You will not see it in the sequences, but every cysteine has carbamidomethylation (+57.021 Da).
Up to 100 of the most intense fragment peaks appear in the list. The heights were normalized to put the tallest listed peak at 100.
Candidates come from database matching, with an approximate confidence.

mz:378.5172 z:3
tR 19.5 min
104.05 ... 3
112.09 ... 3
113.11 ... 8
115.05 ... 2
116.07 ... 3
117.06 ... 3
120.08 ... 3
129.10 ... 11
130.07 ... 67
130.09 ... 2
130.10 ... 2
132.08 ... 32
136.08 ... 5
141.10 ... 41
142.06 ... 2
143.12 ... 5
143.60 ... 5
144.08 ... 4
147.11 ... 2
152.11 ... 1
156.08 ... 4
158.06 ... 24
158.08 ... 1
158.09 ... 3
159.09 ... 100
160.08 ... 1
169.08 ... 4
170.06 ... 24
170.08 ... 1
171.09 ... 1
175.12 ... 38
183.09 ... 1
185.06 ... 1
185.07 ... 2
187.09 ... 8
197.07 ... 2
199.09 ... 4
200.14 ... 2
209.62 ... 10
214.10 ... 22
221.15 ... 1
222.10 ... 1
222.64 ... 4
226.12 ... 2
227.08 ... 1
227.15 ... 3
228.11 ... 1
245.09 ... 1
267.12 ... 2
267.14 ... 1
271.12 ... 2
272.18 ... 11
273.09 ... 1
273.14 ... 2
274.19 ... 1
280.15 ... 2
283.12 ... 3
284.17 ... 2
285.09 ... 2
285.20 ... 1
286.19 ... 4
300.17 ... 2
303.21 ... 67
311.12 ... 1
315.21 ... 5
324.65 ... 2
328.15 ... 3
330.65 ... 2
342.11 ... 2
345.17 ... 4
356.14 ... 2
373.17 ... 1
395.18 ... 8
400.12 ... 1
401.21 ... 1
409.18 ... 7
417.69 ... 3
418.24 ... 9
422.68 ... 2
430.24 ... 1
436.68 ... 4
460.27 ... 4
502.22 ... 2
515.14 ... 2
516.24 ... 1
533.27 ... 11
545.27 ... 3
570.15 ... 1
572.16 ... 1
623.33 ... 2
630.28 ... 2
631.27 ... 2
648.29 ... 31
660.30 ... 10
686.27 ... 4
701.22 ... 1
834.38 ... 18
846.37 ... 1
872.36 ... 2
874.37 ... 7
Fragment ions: 175.12 = y1; 303.21 = y2; 152.11 = y2++; 418.24 = y3; 209.62 = y3++; 533.27 = y4; 267.14 = y4++; 648.29 = y5; 324.65 = y5++; 834.38 = y6; 417.69 = y6++; 300.17 = b2; 158.09 = y1-NH3; 285.20 = y2-H2O; 286.19 = y2-NH3; 143.60 = y2-NH3++; 401.21 = y3-NH3; 516.24 = y4-NH3; 630.28 = y5-H2O; 631.27 = y5-NH3; 409.18 = y6-NH3++; 502.22 = y7-NH3++; 272.18 = a2; 345.17 = int. WW-CO; 373.17 = int. WW; 112.09 = immonium R-NH3; 159.09 = immonium W
Possible sequences:
* IWWDDDKR: firm
Elemental formula: C52H72N14O15
Precursor error: -0.3 ppm
Bonds covered: 6 of 7
Stretches of unproven order: I1-W2

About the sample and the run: Protease for the digest: trypsin. The peptide ions were fragmented by HCD; the mass spectrometer was Q Exactive HF.